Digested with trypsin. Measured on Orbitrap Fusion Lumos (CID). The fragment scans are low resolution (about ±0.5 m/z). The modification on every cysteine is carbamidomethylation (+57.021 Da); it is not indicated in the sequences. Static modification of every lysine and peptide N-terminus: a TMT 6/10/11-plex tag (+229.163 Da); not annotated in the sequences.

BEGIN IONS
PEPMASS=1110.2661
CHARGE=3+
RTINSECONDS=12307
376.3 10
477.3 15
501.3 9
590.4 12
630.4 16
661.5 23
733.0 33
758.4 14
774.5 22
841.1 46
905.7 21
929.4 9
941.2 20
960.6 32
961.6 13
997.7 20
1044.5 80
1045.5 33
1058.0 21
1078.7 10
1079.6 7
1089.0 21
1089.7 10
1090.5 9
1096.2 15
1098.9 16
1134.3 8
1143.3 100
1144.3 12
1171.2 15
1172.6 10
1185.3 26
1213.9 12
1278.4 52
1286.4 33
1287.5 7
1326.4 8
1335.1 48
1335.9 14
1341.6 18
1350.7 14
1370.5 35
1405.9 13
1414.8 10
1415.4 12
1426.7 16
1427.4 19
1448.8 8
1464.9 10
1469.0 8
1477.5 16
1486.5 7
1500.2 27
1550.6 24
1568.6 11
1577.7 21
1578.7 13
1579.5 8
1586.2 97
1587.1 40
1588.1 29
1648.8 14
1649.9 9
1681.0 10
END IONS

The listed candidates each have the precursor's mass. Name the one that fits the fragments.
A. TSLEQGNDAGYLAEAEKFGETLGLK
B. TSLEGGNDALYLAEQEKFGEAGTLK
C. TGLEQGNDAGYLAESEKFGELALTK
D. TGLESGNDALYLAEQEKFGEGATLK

Select C (TGLEQGNDAGYLAESEKFGELALTK). Matching b and y ions: 7 for A, 10 for B, 35 for C and 13 for D.

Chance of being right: 99%
Assigned peaks:
376.3: y1
477.3: y2
590.4: y3
661.5: y4
774.5: y5
960.6: y7
1464.9: y9
1681.0: y11
841.1: y11²⁺
905.7: y12²⁺
941.2: y13²⁺
997.7: y14²⁺
1143.3: y17²⁺
1286.4: y20²⁺
1350.7: y21²⁺
1414.8: y22²⁺
1500.2: y24²⁺
501.3: b3
630.4: b4
758.4: b5
929.4: b7
1044.5: b8
1172.6: b10
1448.8: b12
1648.8: b14
1185.3: b18²⁺
1213.9: b19²⁺
1278.4: b20²⁺
1335.1: b21²⁺
1370.5: b22²⁺
1426.7: b23²⁺
1477.5: b24²⁺
1089.7: y8-H2O
1134.3: y17-H2O²⁺
1405.9: y22-H2O²⁺
733.0: y9²⁺ or y16-H2O³⁺
961.6: y7 iso1
1045.5: b8 iso1
1649.9: b14 iso1